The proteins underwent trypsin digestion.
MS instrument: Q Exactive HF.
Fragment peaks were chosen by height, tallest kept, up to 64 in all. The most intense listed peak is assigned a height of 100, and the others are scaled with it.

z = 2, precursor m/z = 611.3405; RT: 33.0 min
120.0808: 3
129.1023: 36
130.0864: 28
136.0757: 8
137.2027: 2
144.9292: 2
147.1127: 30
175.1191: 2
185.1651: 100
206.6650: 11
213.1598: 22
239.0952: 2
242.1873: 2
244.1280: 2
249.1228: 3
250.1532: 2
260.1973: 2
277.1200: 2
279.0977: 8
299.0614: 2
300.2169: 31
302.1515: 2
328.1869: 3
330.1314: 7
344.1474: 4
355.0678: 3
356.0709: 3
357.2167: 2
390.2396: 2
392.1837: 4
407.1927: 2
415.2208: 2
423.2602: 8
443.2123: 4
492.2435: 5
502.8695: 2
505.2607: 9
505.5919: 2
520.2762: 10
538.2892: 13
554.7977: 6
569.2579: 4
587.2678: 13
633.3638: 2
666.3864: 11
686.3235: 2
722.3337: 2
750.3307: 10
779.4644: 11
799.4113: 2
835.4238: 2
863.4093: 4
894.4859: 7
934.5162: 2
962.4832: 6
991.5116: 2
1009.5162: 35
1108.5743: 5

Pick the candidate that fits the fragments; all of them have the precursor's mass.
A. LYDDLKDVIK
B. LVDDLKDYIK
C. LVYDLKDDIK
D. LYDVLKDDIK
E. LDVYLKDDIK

Option B, LVDDLKDYIK.

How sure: very high
Assignments:
ion	m/z
y1	147.1127
y2	260.1973
y3	423.2602
y4	538.2892
y5	666.3864
y6	779.4644
y6 2+	390.2396
y7	894.4859
y8	1009.5162
y8 2+	505.2607
y9	1108.5743
y9 2+	554.7977
b2	213.1598
b3	328.1869
b4	443.2123
b7	799.4113
b8	962.4832
y1-H2O	129.1023
y1-NH3	130.0864
y2-H2O	242.1873
y4-H2O	520.2762
y8-H2O	991.5116
a2	185.1651
a4	415.2208
internal-KD	244.1280
internal-DY	279.0977
internal-VDD	330.1314
internal-DDL	344.1474
internal-DYI	392.1837
internal-KDY	407.1927
Y immonium	136.0757